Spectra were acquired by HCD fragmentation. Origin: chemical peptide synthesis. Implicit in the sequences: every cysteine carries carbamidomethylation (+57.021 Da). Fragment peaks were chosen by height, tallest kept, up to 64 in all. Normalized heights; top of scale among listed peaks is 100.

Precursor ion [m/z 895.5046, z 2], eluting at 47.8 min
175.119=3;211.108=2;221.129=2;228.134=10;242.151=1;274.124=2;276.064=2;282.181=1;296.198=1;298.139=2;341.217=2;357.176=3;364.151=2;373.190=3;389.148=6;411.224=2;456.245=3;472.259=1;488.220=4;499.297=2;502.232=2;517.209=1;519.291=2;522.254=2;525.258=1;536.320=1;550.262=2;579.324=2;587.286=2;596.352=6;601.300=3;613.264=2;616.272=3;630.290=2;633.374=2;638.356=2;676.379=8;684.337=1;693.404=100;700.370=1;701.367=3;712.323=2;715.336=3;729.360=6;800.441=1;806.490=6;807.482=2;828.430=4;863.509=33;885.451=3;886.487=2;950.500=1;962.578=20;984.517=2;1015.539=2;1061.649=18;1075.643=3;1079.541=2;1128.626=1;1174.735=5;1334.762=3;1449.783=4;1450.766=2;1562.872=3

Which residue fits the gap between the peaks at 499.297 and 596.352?
The gap equals 97.055 and corresponds to proline (P), which has a residue mass of 97.053.

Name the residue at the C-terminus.
It is arginine (R).

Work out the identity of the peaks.
y1 +R 175.119 | y4 +PQV 499.297 | y5 +P 596.352 | y6 +P 693.404 | y7 +I 806.490 | y8 +G 863.509 | y9 +V 962.578 | y10 +V 1061.649 | y11 +I 1174.735 | y12 +C 1334.762 | y13 +D 1449.783 | y14 +L 1562.872 | b2 +VQ 228.134 | b3 +L 341.217 | b4 +D 456.245 | b5 +C 616.272 | b6 +I 729.360 | b7 +V 828.430 | b9 +VG 984.517 | y5-NH3 579.324 | y6-NH3 676.379 | b2-NH3 211.108 | a6 701.367 | prec-H2O++ 886.487 | internal-QL 242.151 | internal-CI 274.124 | internal-DC 276.064 | internal-QLD 357.176 | internal-CIV 373.190 | internal-LDC 389.148 | internal-CIVV 472.259 | internal-DCIV 488.220 | internal-LDCI 502.232 | internal-QLDC 517.209 | internal-PPPQV 519.291

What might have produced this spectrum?
* VQLDCIVVGIPPPQVR (99%)

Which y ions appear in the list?
y1, y4, y5, y6, y7, y8, y9, y10, y11, y12, y13 and y14.

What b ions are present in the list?
b2, b3, b4, b5, b6, b7 and b9.